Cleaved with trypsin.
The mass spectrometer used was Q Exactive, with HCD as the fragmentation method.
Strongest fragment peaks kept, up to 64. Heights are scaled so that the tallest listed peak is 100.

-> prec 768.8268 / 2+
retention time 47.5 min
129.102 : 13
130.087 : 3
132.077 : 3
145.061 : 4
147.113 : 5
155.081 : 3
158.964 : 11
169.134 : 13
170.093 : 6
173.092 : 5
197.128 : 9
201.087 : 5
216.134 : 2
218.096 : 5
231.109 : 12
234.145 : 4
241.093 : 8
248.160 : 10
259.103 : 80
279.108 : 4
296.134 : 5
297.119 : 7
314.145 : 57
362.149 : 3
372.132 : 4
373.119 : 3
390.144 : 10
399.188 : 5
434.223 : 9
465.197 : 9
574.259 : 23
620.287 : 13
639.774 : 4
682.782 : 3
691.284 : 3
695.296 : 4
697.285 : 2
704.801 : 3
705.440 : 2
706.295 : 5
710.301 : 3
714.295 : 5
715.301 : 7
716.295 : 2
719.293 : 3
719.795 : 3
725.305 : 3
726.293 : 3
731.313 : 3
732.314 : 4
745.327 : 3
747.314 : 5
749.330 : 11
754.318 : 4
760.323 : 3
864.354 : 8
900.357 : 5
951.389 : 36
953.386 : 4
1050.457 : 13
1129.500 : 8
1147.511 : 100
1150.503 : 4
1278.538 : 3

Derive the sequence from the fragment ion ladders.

Precursor m/z 768.8268 at 2+ works out to 1535.639 Da neutral mass.

Starting from water plus a proton (19.018), the y series reads from the C-terminus:
y1 147.113: +128.095 = K
y2 248.160: +101.047 = T
y ion 434.223: +186.063 = tentatively W, or A + D, or E + G, order unknown
y ion 620.287: +186.064 = tentatively W, or A + D, or E + G, order unknown
y ion 749.330: +129.043 = E
y ion 864.354: +115.024 = D
y ion 951.389: +87.035 = S
y ion 1050.457: +99.068 = V
y ion 1147.511: +97.054 = P
Delta (MH+ - last y): 389.14 = unidentified residues

b ions, from the N-terminus, starting at a proton (1.007):
b2 145.061: +144.054 = tentatively G + S, order unknown
b3 259.103: +114.042 = N
b4 390.144: +131.041 = M

Partial sequence: (144.054 Da)NMPVSDE(186.064 Da)(186.063 Da)TK.

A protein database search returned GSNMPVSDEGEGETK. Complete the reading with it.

- GS: calculated 144.053, observed 144.054
- GE: calculated 186.064, observed 186.064
- GE: calculated 186.064, observed 186.063
Calculated mass 1535.641 Da; observed 1535.639 Da.

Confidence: 99%
Fragment matches:
1147.51,y11
259.10,b3
951.39,y9
574.26,y11++
129.10,y1-H2O
1050.46,y10
620.29,y6
169.13,PV-CO internal
231.11,a3
749.33,y7
248.16,y2
390.14,b4
434.22,y4
197.13,PV internal
1129.50,y11-H2O
241.09,b3-H2O
864.35,y8
147.11,y1
399.19,PVSD internal
372.13,b4-H2O
639.77,y12++
145.06,b2
362.15,a4
373.12,b4-NH3
731.31,y7-H2O
130.09,y1-NH3